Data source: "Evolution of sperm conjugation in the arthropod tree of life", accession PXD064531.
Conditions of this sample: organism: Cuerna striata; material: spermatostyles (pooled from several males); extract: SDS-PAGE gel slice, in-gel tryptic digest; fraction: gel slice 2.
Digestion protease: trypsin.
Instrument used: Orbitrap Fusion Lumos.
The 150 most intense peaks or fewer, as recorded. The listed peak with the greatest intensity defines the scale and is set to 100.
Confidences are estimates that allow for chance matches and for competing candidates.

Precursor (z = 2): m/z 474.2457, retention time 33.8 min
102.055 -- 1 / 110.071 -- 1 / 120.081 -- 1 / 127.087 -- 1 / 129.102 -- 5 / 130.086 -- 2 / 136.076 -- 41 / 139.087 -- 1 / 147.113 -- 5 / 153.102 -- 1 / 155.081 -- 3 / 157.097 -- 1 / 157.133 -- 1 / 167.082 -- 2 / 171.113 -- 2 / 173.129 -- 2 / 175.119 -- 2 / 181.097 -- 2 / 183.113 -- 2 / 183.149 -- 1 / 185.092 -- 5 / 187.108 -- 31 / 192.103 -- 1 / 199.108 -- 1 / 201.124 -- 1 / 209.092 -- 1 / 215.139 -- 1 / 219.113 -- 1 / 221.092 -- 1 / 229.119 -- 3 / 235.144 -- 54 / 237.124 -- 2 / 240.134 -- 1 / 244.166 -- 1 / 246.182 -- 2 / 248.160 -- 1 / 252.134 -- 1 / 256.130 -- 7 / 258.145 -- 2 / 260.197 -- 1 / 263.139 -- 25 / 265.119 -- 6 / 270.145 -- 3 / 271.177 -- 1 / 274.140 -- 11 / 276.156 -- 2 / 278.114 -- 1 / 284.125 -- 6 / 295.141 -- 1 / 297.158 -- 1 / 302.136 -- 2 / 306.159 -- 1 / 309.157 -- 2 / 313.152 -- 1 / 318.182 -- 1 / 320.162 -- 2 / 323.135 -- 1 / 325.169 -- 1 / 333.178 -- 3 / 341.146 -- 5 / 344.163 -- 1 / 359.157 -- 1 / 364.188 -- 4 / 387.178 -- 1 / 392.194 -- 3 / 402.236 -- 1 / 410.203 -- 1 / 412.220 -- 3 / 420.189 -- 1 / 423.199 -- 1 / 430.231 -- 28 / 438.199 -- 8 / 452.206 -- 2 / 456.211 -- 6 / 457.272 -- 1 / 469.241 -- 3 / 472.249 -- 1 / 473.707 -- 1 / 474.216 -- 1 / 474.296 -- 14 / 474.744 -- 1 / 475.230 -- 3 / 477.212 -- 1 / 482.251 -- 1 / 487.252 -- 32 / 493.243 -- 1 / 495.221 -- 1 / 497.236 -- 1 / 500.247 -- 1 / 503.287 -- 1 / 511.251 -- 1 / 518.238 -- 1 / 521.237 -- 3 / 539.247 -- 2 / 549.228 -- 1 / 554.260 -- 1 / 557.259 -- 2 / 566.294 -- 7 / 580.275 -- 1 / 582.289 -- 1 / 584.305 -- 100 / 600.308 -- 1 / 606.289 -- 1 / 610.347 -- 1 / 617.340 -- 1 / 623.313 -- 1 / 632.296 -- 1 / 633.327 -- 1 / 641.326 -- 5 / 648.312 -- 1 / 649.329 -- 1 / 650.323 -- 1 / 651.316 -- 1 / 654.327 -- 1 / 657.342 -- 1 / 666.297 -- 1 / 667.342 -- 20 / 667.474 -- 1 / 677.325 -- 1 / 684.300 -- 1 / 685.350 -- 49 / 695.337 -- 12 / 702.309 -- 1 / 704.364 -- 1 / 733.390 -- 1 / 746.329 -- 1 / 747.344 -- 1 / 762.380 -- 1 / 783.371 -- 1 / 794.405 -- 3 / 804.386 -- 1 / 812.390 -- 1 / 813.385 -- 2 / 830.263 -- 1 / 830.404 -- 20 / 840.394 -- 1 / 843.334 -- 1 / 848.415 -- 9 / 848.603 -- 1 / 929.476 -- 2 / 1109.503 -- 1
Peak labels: y1+ +K at 147.113 | y2+ +E at 276.156 | y3+ +G at 333.178 | y4+ +P at 430.231 | y5+ +G at 487.252 | y6+ +P at 584.305 | y7+ +T at 685.350 | y8+ +Y at 848.415 | b2+ +VY at 263.139 | b3+ +T at 364.188 | y1-H2O+ at 129.102 | y1-NH3+ at 130.086 | y2-H2O+ at 258.145 | y4-H2O+ at 412.220 | y5-H2O+ at 469.241 | y6-H2O+ at 566.294 | y7-H2O+ at 667.342 | y8-H2O+ at 830.404 | b5-H2O+ at 500.247 | b7-H2O+ at 654.327 | b8-H2O+ at 783.371 | a2+ at 235.144 | internal-PG-CO at 127.087 | internal-PG at 155.081 | internal-TP-CO at 171.113 | internal-TP-H2O at 181.097 | internal-TP at 199.108 | internal-YT-CO at 237.124 | internal-PGP at 252.134 | internal-TPG at 256.130 | internal-YT at 265.119 | internal-PGE at 284.125 | internal-PGPG at 309.157 | internal-GPGE at 341.146 | internal-PGPGE at 438.199 | imm. E at 102.055 | imm. Y at 136.076
Rank 1: VYTPGPGEK [99%]
Modifications: none
Chemical formula: C43H66N10O14